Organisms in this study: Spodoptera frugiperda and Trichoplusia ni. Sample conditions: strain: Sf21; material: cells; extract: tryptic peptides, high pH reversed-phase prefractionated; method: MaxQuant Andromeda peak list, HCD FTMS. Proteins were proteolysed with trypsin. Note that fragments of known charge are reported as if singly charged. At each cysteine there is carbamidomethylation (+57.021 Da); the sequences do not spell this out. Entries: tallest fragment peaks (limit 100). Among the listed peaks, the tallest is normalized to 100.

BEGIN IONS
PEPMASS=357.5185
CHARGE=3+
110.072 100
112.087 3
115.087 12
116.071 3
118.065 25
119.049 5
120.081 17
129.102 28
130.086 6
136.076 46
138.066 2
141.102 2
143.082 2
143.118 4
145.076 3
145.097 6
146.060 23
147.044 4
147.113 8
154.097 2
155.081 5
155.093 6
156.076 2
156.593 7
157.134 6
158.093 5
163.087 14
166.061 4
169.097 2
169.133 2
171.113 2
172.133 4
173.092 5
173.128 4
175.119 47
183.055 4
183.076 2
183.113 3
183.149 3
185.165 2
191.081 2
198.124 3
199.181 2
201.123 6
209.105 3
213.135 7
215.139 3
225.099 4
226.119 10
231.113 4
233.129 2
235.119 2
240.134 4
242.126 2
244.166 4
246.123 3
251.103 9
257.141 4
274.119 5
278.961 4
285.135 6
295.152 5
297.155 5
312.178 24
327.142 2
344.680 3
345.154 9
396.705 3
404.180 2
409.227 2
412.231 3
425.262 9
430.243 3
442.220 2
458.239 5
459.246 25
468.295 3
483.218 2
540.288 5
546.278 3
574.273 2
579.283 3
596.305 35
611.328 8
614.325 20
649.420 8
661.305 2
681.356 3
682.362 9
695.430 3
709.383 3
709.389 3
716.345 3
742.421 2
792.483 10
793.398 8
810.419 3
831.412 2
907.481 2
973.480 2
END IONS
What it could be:
1) YPQAADLHR (secure)
PTMs: none
Molecular formula: C47H71N15O14
Error: +3.0 ppm
Bond coverage: 8 of 8
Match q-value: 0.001
Order not shown by the fragments: none
Peak assignments: 175.119 [y(1)]; 312.178 [y(2)]; 156.593 [y(2)++]; 425.262 [y(3)]; 213.135 [y(3)++]; 540.288 [y(4)]; 611.328 [y(5)]; 682.362 [y(6)]; 810.419 [y(7)]; 907.481 [y(8)]; 158.093 [y(1)-NH3]; 295.152 [y(2)-NH3]; 793.398 [y(7)-NH3]; 396.705 [y(7)-H2O++]; 233.129 [a(2)]; 297.155 [int(PQA)]; 483.218 [int(PQAAD)]; 596.305 [int(PQAADL)]; 110.072 [immonium H]; 112.087 [immonium R-NH3]; 136.076 [immonium Y]